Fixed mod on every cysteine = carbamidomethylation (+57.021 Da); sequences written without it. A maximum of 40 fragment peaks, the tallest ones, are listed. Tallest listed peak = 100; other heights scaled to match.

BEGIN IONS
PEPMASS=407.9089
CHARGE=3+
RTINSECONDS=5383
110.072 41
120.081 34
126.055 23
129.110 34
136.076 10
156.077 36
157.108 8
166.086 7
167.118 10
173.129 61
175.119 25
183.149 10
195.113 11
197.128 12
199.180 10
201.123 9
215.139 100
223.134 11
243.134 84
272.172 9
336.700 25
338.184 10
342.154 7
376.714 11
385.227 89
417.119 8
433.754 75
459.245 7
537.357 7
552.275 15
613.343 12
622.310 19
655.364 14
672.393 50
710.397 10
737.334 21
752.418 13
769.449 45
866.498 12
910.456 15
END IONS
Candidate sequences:
1. LEIPPPFRPR (very high)
Modified residues: none | Calculated monoisotopic mass: 1220.7030 Da | Mass error: +1.5 ppm | Cleavages seen: 6 of 9 | Protein match: Protein kinase C gamma type (PRKCG, P05129) | Species: Homo sapiens
Annotation:
- 120.081: imm. F
- 157.108: y(1)-H2O
- 167.118: int. PP-CO
- 175.119: y(1)
- 195.113: int. PP
- 215.139: a(2)
- 243.134: b(2)
- 272.172: y(2)
- 336.700: y(5)²⁺
- 376.714: y(6)-NH3²⁺
- 385.227: y(6)²⁺
- 433.754: y(7)²⁺
- 655.364: y(5)-NH3
- 672.393: y(5)
- 752.418: y(6)-NH3
- 769.449: y(6)
- 866.498: y(7)

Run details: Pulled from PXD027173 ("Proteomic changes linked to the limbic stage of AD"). The sample was obtained from Homo sapiens. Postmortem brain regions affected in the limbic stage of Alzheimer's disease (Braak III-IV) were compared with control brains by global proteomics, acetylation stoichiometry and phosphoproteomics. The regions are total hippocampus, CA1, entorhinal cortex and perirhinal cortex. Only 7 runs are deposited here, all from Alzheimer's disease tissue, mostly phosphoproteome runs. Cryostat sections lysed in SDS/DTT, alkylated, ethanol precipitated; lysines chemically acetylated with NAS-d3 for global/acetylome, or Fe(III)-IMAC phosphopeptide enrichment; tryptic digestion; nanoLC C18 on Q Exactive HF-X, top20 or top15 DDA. Sample details: material: brain tissue, entorhinal cortex; clinical group: Alzheimer's disease (Braak stage III-IV); extract: NAS-d3 chemical acetylation, unenriched peptides (global proteome and acetylome). The proteins were cleaved with trypsin. Ions fragmented via HCD.